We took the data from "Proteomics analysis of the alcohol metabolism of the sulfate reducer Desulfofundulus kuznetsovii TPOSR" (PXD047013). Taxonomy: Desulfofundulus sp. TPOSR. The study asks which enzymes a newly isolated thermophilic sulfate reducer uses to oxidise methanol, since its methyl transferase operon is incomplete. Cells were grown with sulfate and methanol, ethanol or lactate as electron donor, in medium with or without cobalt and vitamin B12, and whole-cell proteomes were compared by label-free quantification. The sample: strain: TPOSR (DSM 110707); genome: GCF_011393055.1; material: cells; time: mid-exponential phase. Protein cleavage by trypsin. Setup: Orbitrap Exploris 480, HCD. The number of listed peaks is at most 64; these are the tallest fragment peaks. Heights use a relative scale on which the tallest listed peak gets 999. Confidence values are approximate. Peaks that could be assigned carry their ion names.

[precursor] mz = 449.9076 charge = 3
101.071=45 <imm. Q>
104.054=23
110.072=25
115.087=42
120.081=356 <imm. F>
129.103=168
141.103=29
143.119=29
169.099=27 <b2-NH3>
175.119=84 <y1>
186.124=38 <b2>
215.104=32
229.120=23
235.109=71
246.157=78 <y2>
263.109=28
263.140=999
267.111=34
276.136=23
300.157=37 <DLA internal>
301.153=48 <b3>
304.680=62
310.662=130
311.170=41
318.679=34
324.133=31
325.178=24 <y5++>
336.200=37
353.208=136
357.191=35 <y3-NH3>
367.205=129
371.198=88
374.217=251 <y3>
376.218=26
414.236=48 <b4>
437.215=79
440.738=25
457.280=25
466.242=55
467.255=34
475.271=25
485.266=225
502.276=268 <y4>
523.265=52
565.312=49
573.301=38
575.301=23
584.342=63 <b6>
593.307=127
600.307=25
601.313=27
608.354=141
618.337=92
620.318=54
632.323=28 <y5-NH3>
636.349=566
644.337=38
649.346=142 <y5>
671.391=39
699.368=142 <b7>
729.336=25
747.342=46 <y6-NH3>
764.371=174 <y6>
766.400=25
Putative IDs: {"GKDLAVDFQQAR": "very high"}
PTMs: none | Formula: C58H94N18O19 | Theoretical neutral mass: 1346.6943 Da | Precursor error: +5.0 ppm | Bond coverage: 9 of 11 | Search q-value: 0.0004 | Peptide ends: one end was not made by the enzyme